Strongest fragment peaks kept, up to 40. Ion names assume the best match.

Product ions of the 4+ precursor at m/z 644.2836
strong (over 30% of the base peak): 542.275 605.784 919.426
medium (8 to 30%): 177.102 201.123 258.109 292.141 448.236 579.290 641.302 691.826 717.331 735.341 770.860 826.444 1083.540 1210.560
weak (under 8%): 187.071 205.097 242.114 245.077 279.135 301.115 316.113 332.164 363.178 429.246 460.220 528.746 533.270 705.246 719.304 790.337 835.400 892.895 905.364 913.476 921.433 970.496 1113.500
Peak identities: y5 (579.290), y8 +PQD (919.426), y8++ (460.220), y9++ +H (528.746), y10 +G (1113.500), y11 +P (1210.560), y11++ (605.784), y12++ +A (641.302), y13++ +T (691.826), y14++ +S (735.341), y15++ +A (770.860), y17++ +DE (892.895), b2 +TV (201.123), b3 +M (332.164), b7 (719.304), b8 +A (790.337), b9 +D (905.364), internal GE (187.071), internal DE (245.077), internal PGH (292.141), internal GEN (301.115), internal ADE (316.113), internal HPQ (363.178)
Call: TVMSGENADEASTAPGHPQDGSYPR
How sure: 99%
Competing matches: nothing close
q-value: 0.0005 | Protein: Potassium voltage-gated channel subfamily A member 1 (Kcna1, P16388) | Location: 2-26 | Taxon: Mus musculus | Measured neutral mass: 2573.105 Da | Order not fixed by the main ion series: T1-V2, S4-N7, P18-D20, G21-R25

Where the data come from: Species of origin: Mus musculus. The sample: material: brain. Cleaved with trypsin. Mass spectrometer used: Q Exactive.